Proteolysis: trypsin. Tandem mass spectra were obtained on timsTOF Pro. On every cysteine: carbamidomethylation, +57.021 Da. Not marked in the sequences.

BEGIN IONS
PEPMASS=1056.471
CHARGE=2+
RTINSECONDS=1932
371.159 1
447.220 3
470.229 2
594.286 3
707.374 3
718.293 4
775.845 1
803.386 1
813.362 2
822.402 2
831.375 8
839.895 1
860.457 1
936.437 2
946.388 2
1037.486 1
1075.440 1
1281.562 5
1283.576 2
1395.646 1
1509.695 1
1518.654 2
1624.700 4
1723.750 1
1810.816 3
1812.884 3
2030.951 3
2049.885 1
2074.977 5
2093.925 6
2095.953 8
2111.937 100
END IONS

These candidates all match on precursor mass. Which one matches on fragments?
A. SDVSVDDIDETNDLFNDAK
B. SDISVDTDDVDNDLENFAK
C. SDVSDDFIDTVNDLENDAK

Candidate A.

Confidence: high, 99%
Identified fragments: 447.220 [y4], 594.286 [y5], 707.374 [y6], 822.402 [y7], 936.437 [y8], 1037.486 [y9], 1281.562 [y11], 1509.695 [y13], 1624.700 [y14], 1723.750 [y15], 1810.816 [y16], 718.293 [b7], 831.375 [b8], 946.388 [b9], 1075.440 [b10], 1518.654 [b14], 371.159 [b4-H2O], 470.229 [b5-H2O], 813.362 [b8-H2O], 2111.937 [precursor]